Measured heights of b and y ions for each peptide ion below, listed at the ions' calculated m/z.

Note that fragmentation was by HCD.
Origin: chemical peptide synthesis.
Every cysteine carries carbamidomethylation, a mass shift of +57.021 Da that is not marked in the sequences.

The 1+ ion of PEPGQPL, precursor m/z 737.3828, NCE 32
<pre>
(132.102,7) (y1)
(227.103,23) (b2)
(229.155,44) (y2)
(324.155,4) (b3)
(357.213,5) (y3)
(381.177,7) (b4)
(509.235,56) (b5)
(511.287,100) (y5)
(606.288,4) (b6)
</pre>

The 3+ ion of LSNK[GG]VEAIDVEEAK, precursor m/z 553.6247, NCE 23
<pre>
(147.113,3) (y1)
(201.123,9) (b2)
(218.150,5) (y2)
(279.156,3) (b4++)
(288.155,1) (y5++)
(328.690,4) (b5++)
(345.669,2) (y6++)
(347.193,4) (y3)
(393.211,11) (b6++)
(402.211,17) (y7++)
(428.730,21) (b7++)
(437.729,4) (y8++)
(476.235,15) (y4)
(485.272,7) (b8++)
(502.251,4) (y9++)
(542.785,8) (b9++)
(551.785,1) (y10++)
(557.304,13) (b4)
(575.304,25) (y5)
(592.320,2) (b10++)
(656.373,20) (b5)
(672.854,5) (y11++)
(690.330,100) (y6)
(721.362,2) (b12++)
(729.875,14) (y12++)
(756.881,1) (b13++)
(773.391,15) (y13++)
(785.415,15) (b6)
(803.415,29) (y7)
(856.452,43) (b7)
(874.452,28) (y8)
(969.536,2) (b8)
(1003.494,16) (y9)
(1084.563,3) (b9)
(1102.563,2) (y10)
</pre>

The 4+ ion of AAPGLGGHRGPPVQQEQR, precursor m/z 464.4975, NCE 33
<pre>
(143.081,36) (b2)
(175.119,30) (y1)
(240.134,3) (b3)
(303.178,49) (y2)
(432.220,37) (y3)
(482.583,5) (y13+++)
(491.259,5) (y8++)
(520.278,6) (y14+++)
(534.789,3) (b12++)
(539.285,12) (y15+++)
(560.279,70) (y4)
(571.636,44) (y16+++)
(595.315,6) (y17+++)
(597.821,5) (y10++)
(666.350,7) (y11++)
(688.337,46) (y5)
(694.861,14) (y12++)
(723.371,87) (y13++)
(779.914,31) (y14++)
(787.406,7) (y6)
(808.424,100) (y15++)
(884.458,8) (y7)
(981.511,4) (y8)
(1038.533,10) (y9)
</pre>

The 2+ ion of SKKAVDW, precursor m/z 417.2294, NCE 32
<pre>
(205.097,100) (y1)
(216.134,28) (b2)
(315.184,14) (b6++)
(320.124,51) (y2)
(344.229,13) (b3)
(373.713,6) (y6++)
(415.266,32) (b4)
(419.193,5) (y3)
(514.335,37) (b5)
(618.325,59) (y5)
(629.362,53) (b6)
(746.420,7) (y6)
</pre>

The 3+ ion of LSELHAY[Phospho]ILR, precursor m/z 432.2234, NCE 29
<pre>
(175.119,11) (y1)
(201.123,5) (b2)
(288.203,3) (y2)
(401.287,4) (y3)
(426.710,74) (y6++)
(483.252,30) (y7++)
(547.773,5) (y8++)
(591.289,100) (y9++)
(644.317,16) (y4)
(715.354,51) (y5)
(852.413,22) (y6)
(894.376,1) (b7)
(965.497,5) (y7)
(1007.460,1) (b8)
</pre>

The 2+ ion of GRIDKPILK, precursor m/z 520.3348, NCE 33
<pre>
(147.113,81) (y1)
(214.130,11) (b2)
(260.197,79) (y2)
(285.672,2) (b5++)
(334.198,38) (b6++)
(373.281,4) (y3)
(390.740,53) (b7++)
(442.241,100) (b4)
(447.282,38) (b8++)
(470.334,21) (y4)
(570.336,87) (b5)
(598.429,19) (y5)
(667.389,9) (b6)
(713.456,6) (y6)
(780.473,81) (b7)
(826.540,6) (y7)
(893.557,55) (b8)
</pre>

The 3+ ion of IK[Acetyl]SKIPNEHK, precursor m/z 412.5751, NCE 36
<pre>
(147.113,34) (y1)
(207.111,26) (y3++)
(250.166,6) (b4++)
(284.172,56) (y2)
(312.659,5) (y5++)
(371.229,15) (b3)
(413.214,11) (y3)
(499.324,33) (b4)
(527.257,25) (y4)
(624.310,100) (y5)
(737.394,10) (y6)
</pre>

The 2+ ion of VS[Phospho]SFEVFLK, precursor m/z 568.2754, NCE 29
<pre>
(147.113,64) (y1)
(260.197,46) (y2)
(267.074,39) (b2)
(391.726,22) (y6++)
(407.265,92) (y3)
(506.334,73) (y4)
(630.217,4) (b5)
(635.376,91) (y5)
(729.286,3) (b6)
(782.445,76) (y6)
(869.477,100) (y7)
(1036.475,64) (y8)
</pre>

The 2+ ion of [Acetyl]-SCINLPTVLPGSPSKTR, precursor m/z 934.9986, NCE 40
<pre>
(175.119,47) (y1)
(290.081,47) (b2)
(403.165,41) (b3)
(517.208,9) (b4)
(588.346,16) (y5)
(630.292,19) (b5)
(829.453,96) (y8)
(942.537,30) (y9)
(1041.605,9) (y10)
(1239.706,100) (y12)
(1352.790,9) (y13)
(1466.833,10) (y14)
</pre>

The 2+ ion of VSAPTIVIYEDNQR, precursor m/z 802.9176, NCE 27
<pre>
(175.119,3) (y1)
(187.108,3) (b2)
(258.145,2) (b3)
(303.178,2) (y2)
(417.220,12) (y3)
(456.245,3) (b5)
(532.247,12) (y4)
(569.329,10) (b6)
(661.290,24) (y5)
(668.398,5) (b7)
(674.349,61) (y11++)
(709.867,13) (y12++)
(781.482,2) (b8)
(824.353,76) (y6)
(937.437,91) (y7)
(1036.506,100) (y8)
(1149.590,20) (y9)
(1250.638,14) (y10)
(1347.690,27) (y11)
(1418.727,4) (y12)
(1505.759,2) (y13)
</pre>